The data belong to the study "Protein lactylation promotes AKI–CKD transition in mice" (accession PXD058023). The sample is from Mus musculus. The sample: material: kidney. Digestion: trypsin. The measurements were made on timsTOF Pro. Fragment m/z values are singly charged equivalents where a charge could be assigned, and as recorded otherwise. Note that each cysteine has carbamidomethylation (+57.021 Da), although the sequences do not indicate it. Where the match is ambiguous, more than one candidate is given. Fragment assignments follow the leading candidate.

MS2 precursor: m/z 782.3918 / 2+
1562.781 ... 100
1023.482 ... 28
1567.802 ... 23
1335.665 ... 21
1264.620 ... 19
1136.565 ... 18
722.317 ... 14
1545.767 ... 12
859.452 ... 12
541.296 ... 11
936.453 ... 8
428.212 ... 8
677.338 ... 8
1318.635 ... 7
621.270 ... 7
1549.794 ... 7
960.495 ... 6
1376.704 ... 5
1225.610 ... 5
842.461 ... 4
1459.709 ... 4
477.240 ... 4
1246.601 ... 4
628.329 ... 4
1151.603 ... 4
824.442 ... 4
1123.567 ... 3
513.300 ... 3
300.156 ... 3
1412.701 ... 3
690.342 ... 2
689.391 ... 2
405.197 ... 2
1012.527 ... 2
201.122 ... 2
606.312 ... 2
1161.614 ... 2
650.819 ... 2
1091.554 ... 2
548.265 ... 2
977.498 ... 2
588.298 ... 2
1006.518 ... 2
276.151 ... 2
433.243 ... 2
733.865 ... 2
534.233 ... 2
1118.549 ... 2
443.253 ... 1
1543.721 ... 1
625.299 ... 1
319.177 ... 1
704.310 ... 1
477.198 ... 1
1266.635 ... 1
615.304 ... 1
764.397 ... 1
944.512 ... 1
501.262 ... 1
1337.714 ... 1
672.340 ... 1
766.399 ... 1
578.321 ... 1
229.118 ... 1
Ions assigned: 201.122: a2; 229.118: b2; 276.151: y2; 300.156: b3; 405.197: y3; 428.212: b4; 513.300: a5; 534.233: y4; 541.296: b5; 621.270: y5; 628.329: b6; 704.310: y6-H2O; 722.317: y6; 824.442: b7-H2O; 842.461: b7; 936.453: y7; 1012.527: b9-H2O; 1023.482: y8; 1118.549: y9-H2O; 1136.565: y9; 1246.601: y10-H2O; 1264.620: y10; 1318.635: y11-NH3; 1335.665: y11
Candidate: DIAQLSK(+86.04)TSEEEK
Estimated probability: 90%
Modifications: hydroxyisobutyrylation on K7 | Backbone bonds with an ion: 10 of 12 | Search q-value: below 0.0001 | From protein: Regulator of microtubule dynamics protein 1 (Rmdn1, Q9DCV4) | Neutral mass: 1562.769 Da | Residues whose order the peaks leave open: D1-I2, E12-K13